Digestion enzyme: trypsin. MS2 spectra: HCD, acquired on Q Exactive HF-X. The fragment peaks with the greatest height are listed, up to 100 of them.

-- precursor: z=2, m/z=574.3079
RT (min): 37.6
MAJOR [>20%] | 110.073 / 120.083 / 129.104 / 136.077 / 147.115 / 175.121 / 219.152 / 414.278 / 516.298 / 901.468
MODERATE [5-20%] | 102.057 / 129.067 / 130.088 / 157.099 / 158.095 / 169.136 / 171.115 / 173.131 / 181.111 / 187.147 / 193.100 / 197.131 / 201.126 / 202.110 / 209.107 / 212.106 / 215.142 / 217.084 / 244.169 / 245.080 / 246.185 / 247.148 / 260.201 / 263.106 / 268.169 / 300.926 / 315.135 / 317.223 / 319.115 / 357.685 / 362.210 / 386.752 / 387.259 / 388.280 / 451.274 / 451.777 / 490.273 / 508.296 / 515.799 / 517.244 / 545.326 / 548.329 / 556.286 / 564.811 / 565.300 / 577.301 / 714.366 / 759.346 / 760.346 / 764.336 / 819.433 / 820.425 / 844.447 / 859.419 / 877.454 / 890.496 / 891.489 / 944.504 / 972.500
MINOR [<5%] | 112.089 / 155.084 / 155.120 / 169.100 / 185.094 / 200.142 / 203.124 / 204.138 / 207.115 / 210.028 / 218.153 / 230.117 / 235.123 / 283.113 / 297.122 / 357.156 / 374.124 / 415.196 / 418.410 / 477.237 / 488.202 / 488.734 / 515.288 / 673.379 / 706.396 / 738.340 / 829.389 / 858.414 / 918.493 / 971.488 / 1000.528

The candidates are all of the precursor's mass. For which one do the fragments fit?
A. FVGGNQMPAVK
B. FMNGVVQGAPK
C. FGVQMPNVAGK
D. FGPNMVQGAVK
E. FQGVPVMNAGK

A, i.e. FVGGNQMPAVK. The b and y ions that match come to 8 for A, 3 for B, 4 for C, 4 for D and 3 for E.

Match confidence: confident
Identified fragments: imm F = 120.083; a2 = 219.152; y9 = 901.468; y4 = 414.278; y1-H2O = 129.104; y1 = 147.115; precursor-H2O^2+ = 565.300; b2 = 247.148; y1-NH3 = 130.088; y5 = 545.326; y2 = 246.185; y8 = 844.447; internal PAV = 268.169; y3 = 317.223; y6 = 673.379; internal GGNQ = 357.156